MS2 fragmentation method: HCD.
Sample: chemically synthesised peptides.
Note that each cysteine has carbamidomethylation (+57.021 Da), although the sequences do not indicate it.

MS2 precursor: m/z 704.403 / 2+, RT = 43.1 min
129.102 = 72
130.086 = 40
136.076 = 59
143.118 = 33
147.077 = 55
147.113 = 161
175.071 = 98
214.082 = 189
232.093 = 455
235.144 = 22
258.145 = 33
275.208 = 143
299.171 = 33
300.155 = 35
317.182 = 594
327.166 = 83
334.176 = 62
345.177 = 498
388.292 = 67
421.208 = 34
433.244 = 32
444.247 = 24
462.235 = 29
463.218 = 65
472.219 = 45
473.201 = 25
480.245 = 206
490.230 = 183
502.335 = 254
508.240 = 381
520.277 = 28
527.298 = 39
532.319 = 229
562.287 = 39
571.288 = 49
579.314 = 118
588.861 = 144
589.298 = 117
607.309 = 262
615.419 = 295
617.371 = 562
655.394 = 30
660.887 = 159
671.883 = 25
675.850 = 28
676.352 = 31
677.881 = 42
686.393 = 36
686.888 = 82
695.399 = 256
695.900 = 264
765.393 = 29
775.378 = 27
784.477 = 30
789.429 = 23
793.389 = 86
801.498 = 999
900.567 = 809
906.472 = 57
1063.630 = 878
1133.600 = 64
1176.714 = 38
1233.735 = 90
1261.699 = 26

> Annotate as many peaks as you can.
147.113 [y1 +K], 275.208 [y2 +K], 388.292 [y3 +L], 502.335 [y4 +N], 615.419 [y5 +I], 801.498 [y6 +W], 900.567 [y7 +V], 1063.630 [y8 +Y], 532.319 [y8^2+], 1176.714 [y9 +L], 588.861 [y9^2+], 1233.735 [y10 +G], 617.371 [y10^2+], 660.887 [y11^2+ +S], 175.071 [b2 +SS], 232.093 [b3 +G], 345.177 [b4 +L], 508.240 [b5 +Y], 607.309 [b6 +V], 793.389 [b7 +W], 906.472 [b8 +I], 1133.600 [b10 +NL], 1261.699 [b11 +K], 129.102 [y1-H2O], 130.086 [y1-NH3], 784.477 [y6-NH3], 214.082 [b3-H2O], 327.166 [b4-H2O], 490.230 [b5-H2O], 589.298 [b6-H2O], 775.378 [b7-H2O], 147.077 [a2], 317.182 [a4], 480.245 [a5], 579.314 [a6], 765.393 [a7], 695.399 [p-H2O^2+], 258.145 [int SGL], 334.176 [int GLY], 421.208 [int SGLY], 433.244 [int GLYV], 527.298 [int WINL], 136.076 [Imm-Y], 695.900 [p-H2O^2+ iso1]

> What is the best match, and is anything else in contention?
SSGLYVWINLKK
Reliability: 0.99